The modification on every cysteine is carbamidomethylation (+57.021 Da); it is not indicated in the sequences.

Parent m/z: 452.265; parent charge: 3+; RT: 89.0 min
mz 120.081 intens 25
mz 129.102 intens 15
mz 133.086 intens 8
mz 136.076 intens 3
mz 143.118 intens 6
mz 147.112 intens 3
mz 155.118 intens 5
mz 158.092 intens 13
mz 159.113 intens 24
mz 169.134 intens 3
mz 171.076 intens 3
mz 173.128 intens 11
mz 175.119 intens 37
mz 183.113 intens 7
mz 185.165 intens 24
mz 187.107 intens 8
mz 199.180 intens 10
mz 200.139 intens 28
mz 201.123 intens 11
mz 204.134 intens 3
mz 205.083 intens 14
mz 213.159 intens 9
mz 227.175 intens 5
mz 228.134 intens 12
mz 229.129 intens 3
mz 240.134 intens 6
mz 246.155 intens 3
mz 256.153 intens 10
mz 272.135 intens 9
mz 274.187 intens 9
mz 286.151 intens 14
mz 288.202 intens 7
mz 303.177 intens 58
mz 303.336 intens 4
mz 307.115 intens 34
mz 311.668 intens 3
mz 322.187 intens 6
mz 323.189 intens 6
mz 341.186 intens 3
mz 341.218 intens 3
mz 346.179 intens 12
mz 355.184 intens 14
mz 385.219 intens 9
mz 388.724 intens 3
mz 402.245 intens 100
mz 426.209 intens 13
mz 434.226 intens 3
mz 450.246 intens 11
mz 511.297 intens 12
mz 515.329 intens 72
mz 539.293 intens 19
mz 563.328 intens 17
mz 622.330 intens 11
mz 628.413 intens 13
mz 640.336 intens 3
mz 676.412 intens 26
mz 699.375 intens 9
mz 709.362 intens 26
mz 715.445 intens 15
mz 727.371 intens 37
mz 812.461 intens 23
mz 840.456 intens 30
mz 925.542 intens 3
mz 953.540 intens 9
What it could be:
- DRPGITSLIVGAR (very high, 99%)
Modifications: none
Monoisotopic mass: 1353.7728 Da
Bond coverage: 10 of 12
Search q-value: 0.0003
Neutral mass: 1353.773 Da
Stretches of unproven order: D1-R2, P3-G4
Matched peaks: 158.09 y1-NH3, 173.13 internal SL-CO, 175.12 y1, 183.11 internal SL-H2O, 185.17 internal IV-CO, 199.18 internal LI-CO, 201.12 internal SL, 213.16 internal IV, 227.18 internal LI, 228.13 internal VGA, 229.13 y2-NH3, 246.16 y2, 272.14 b2, 286.15 y3-NH3, 303.18 y3, 311.67 b6-H2O++, 341.22 internal IVGA, 355.18 b7-H2O++, 385.22 y4-NH3, 402.25 y4, 426.21 b4, 511.30 a5, 515.33 y5, 539.29 b5, 622.33 b6-H2O, 628.41 y6, 640.34 b6, 699.38 a7, 709.36 b7-H2O, 715.45 y7, 727.37 b7, 812.46 a8, 840.46 b8, 925.54 a9, 953.54 b9

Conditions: Cleavage enzyme: trypsin. Tandem mass spectra were obtained on Q Exactive HF.